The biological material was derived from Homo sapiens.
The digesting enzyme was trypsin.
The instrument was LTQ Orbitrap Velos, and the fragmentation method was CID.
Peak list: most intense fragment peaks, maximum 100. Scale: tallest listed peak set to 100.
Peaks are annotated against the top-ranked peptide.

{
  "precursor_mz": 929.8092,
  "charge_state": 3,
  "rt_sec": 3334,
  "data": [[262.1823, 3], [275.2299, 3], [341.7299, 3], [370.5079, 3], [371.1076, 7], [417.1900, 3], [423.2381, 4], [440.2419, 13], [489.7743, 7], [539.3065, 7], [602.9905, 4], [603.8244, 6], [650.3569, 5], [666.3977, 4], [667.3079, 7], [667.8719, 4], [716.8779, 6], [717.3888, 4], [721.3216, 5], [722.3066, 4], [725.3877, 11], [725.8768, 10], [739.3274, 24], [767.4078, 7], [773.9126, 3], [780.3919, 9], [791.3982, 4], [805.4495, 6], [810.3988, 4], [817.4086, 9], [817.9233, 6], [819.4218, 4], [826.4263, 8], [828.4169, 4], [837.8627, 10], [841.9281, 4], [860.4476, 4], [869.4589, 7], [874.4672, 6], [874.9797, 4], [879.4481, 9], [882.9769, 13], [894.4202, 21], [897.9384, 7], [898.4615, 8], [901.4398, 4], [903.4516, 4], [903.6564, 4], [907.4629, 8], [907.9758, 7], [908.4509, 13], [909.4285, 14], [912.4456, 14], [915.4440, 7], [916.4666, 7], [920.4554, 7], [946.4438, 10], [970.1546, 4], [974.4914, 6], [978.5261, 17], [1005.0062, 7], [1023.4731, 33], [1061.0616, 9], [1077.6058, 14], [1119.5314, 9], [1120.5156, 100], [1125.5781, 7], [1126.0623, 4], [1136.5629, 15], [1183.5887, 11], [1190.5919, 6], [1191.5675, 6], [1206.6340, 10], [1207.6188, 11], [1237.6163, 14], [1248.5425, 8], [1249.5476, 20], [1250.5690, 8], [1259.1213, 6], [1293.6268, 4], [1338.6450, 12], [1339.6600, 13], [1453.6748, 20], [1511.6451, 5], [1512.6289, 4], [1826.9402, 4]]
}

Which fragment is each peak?
423.2381 y3
489.7743 b8 2+
539.3065 b9 2+
603.8244 b10 2+
667.3079 y5
667.8719 b11 2+
716.8779 b12-NH3 2+
725.3877 b12 2+
767.4078 b13-NH3 2+
780.3919 y6
791.3982 y13 2+
817.9233 b14-NH3 2+
826.4263 b14 2+
874.4672 b15-NH3 2+
879.4481 b7
882.9769 b15 2+
909.4285 y7
978.5261 b8
1023.4731 y8
1061.0616 b18 2+
1077.6058 b9
1119.5314 y9-NH3
1125.5781 b19 2+
1136.5629 y9
1190.5919 y20 2+
1206.6340 b10
1237.6163 y10
1259.1213 y21 2+
1338.6450 y11
1339.6600 y11 13C
1453.6748 y12

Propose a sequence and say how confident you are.
NRHPNFLVVEKDTTINEIEDTFR
Estimated probability: 0.99

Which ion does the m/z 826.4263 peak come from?
m/z 826.4263 is b14 2+: the first 14 residues (NRHPNFLVVEKDTT), charge 2+.

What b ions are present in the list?
b7, b8, b9, b10, b11, b12, b14, b15, b18 and b19.